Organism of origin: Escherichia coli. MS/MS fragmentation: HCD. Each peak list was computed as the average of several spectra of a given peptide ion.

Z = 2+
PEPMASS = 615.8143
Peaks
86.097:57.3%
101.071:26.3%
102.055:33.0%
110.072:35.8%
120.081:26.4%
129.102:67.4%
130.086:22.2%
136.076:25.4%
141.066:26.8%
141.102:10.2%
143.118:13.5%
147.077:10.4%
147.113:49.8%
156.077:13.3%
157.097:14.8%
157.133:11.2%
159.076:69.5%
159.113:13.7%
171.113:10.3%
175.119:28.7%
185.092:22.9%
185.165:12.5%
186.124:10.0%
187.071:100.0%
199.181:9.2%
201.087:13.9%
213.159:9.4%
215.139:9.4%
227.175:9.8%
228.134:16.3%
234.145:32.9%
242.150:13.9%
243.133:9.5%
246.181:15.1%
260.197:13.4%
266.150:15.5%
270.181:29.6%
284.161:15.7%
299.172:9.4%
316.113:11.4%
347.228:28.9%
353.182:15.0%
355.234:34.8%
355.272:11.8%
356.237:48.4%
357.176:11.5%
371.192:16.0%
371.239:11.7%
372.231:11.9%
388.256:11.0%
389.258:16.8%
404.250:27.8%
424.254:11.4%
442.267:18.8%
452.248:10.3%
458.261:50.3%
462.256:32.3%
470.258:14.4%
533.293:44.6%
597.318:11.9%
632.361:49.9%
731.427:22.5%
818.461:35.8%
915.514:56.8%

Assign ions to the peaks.
y1 +K: 147.113
y2 +V: 246.181
y3 +T: 347.228
y4 +N[+0.9840]: 462.256
y5 +A: 533.293
y6 +V: 632.361
y7 +V: 731.427
y8 +S: 818.461
y9 +P: 915.514
y9++: 458.261
b2 +GE: 187.071
b3 +E: 316.113
y1-H2O: 129.102
y1-NH3: 130.086
a2: 159.076
int(PSV-H2O): 266.150
int(VVA): 270.181
int(PSV): 284.161
Imm-E: 102.055

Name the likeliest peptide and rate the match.
GEEPSVVAN[+0.9840]TVK
Confidence in the match: 99%